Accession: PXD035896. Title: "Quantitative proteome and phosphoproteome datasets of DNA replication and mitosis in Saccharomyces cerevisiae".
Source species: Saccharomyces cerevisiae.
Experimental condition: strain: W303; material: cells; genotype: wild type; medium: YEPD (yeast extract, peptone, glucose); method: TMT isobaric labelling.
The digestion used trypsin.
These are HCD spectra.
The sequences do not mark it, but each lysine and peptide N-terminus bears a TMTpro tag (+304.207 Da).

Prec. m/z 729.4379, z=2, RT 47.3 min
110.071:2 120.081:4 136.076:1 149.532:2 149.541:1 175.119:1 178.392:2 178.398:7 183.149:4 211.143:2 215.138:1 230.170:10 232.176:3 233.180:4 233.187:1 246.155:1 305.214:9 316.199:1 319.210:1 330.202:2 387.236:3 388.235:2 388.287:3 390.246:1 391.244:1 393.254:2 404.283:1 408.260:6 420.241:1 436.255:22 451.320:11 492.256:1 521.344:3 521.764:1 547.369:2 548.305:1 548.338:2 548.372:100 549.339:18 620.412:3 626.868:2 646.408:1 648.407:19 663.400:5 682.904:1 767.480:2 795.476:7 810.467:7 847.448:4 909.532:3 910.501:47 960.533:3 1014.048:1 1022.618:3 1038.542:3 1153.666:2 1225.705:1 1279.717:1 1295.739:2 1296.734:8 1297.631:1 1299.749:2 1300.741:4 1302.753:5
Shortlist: {"MLVFDPK": "secure"}
Chemical formula: C56[13C]14H114N10[15N]4O16S
Precursor error: +0.2 ppm
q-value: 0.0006
Organism: Saccharomyces cerevisiae
Residues whose order the peaks leave open: none
Marked peaks: [(451.32, "y1 +K"), (548.37, "y2 +P"), (663.40, "y3 +D"), (810.47, "y4 +F"), (909.53, "y5 +V"), (1022.62, "y6 +L"), (436.26, "b1 +M"), (549.34, "b2 +L"), (648.41, "b3 +V"), (795.48, "b4 +F"), (910.50, "b5 +D"), (408.26, "a1"), (521.34, "a2"), (620.41, "a3"), (767.48, "a4"), (120.08, "Imm-F"), (305.21, "cleaved tag")]